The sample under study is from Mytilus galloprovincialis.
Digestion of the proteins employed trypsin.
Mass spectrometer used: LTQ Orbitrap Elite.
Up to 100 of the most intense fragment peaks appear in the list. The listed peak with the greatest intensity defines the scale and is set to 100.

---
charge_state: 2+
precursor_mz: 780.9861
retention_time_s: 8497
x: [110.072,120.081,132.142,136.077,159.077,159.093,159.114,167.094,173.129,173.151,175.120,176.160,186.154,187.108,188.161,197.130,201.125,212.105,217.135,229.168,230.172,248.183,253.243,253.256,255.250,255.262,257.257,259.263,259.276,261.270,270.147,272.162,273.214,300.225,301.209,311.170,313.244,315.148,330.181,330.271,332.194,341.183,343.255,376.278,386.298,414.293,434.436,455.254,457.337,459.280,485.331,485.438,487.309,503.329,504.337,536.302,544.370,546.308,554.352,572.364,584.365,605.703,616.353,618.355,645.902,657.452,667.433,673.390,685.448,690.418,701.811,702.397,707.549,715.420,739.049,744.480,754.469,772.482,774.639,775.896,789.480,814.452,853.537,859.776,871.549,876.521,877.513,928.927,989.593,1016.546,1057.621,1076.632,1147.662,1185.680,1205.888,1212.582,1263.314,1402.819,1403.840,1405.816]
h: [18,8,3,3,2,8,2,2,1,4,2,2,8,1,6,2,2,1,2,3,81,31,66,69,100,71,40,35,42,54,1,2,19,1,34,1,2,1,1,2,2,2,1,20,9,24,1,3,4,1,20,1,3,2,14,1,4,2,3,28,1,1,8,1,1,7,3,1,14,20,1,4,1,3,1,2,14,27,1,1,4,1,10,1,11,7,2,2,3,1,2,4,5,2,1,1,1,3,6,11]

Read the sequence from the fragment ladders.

For precursor m/z 780.9861 and charge 2+: neutral mass 1559.958 Da.

Series: y; read from: C-terminus; start: water plus a proton (19.018):
y1 376.278: +357.260 = K(+229.16)
y2 504.337: +128.059 = Q
y3 690.418: +186.081 = W
y4 789.480: +99.062 = V
y5 876.521: +87.041 = S
y7 1076.632: +200.111 = a gap that may be L/I + S, or T + V (this step gives no order)
Mass difference, last y ion to MH+: 484.33 = a gap that may be R + V, after taking off the terminal +229.16 (this step gives no order)

b series, read from the N-terminus, beginning at a proton (1.007):
b1 301.209: +300.202 = A with the terminal +229.16
b2 414.293: +113.084 = L/I
b3 485.331: +71.038 = A
b4 572.364: +87.033 = S
b5 685.448: +113.084 = L/I
b6 772.482: +87.034 = S
b7 871.549: +99.067 = V
b8 1057.621: +186.072 = W
b9 1185.680: +128.059 = Q
(MH+ - H2O) less the final b ion: 357.27 = K(+229.16)

With a calculated mass of 1559.944 Da, [TMT6plex]-ALASLSVWQK[TMT6plex] is the matched peptide. The steps do not tell L from I, so the letters chosen there are not shown by the ladders.

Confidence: 99%
Annotation: 159.09 (imm. W), 230.17 (cleaved tag), 272.16 (int(LAS)), 273.21 (a1+), 301.21 (b1+), 376.28 (y1+), 386.30 (a2+), 414.29 (b2+), 457.34 (a3+), 485.33 (b3+), 487.31 (y2-NH3+), 504.34 (y2+), 544.37 (a4+), 554.35 (b4-H2O+), 572.36 (b4+), 657.45 (a5+), 667.43 (b5-H2O+), 673.39 (y3-NH3+), 685.45 (b5+), 690.42 (y3+), 754.47 (b6-H2O+), 772.48 (b6+), 789.48 (y4+), 853.54 (b7-H2O+), 871.55 (b7+), 876.52 (y5+), 1057.62 (b8+), 1076.63 (y7+), 1185.68 (b9+)